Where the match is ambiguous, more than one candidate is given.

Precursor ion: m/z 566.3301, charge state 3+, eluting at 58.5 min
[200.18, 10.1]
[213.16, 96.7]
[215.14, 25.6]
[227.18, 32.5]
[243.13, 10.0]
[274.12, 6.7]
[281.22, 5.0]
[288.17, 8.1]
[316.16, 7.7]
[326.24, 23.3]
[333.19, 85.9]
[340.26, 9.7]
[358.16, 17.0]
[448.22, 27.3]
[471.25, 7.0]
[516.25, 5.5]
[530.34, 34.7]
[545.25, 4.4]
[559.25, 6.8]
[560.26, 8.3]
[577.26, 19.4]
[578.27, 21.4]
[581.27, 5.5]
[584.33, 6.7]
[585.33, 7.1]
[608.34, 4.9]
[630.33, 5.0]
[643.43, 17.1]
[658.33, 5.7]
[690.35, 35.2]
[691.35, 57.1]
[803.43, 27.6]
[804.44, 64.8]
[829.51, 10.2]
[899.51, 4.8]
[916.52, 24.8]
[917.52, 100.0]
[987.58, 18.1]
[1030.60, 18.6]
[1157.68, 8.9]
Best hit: EIPSLGLGTWLGLK[+57.0215]R (very weak)
Observed mass: 1695.968 Da
Peak annotations:
ion	m/z
y4	530.34
a2	215.14
y8	987.58
y5	643.43
y6	829.51
b2	243.13
y10	1157.68

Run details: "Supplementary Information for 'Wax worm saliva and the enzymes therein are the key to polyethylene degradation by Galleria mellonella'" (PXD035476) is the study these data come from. The sample analysed here came from Galleria mellonella. Enzyme: trypsin. Recorded on Q Exactive HF.